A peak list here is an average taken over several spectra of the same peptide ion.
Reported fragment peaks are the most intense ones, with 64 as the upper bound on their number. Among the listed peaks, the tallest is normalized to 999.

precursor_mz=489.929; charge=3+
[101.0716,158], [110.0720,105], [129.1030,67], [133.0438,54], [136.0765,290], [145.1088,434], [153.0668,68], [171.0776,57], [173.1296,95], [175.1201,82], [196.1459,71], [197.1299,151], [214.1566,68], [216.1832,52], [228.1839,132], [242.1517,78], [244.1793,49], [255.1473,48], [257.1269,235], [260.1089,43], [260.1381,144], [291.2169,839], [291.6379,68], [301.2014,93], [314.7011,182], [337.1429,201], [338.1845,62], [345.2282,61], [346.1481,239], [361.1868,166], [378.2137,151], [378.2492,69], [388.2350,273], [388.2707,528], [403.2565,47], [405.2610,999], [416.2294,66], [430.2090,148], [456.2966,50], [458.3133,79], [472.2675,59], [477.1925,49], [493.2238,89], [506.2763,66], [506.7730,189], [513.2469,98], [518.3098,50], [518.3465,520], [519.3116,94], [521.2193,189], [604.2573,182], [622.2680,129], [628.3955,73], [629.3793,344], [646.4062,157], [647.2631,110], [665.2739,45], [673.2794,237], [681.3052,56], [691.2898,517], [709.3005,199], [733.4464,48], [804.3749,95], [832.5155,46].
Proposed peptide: [iTRAQ4plex]-DTC[Carbamidomethyl]TSIQINK[iTRAQ4plex]
Match probability: 99%
Mods: an iTRAQ 4-plex tag on the N-terminus, carbamidomethylation on C3 and an iTRAQ 4-plex tag on K10
Molecular formula: C55[13C]6H106N16[15N]2O21S
Theoretical neutral mass: 1466.7643 Da
Explained intensity: 55%
Backbone bonds with an ion: 9 of 9
Residues the ladder does not order: none
Fragment ions: 405.2610 y2 | 291.2169 y1 | 518.3465 y3 | 691.2898 b5-H2O | 145.1088 intact tag | 629.3793 y4-NH3 | 388.2350 y2-NH3 | 709.3005 b5 | 521.2193 b3 | 604.2573 b4-H2O | 361.1868 b2 | 101.0716 imm Q | 646.4062 y4 | 260.1381 b1 | 622.2680 b4 | 804.3749 b6-H2O | 493.2238 a3 | 242.1517 internal IQ | 628.3955 y4-H2O | 214.1566 internal IQ-CO | 681.3052 a5 | 133.0438 imm C(cam)

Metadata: The specimen is from Plasmodium falciparum. Dissociation method: HCD.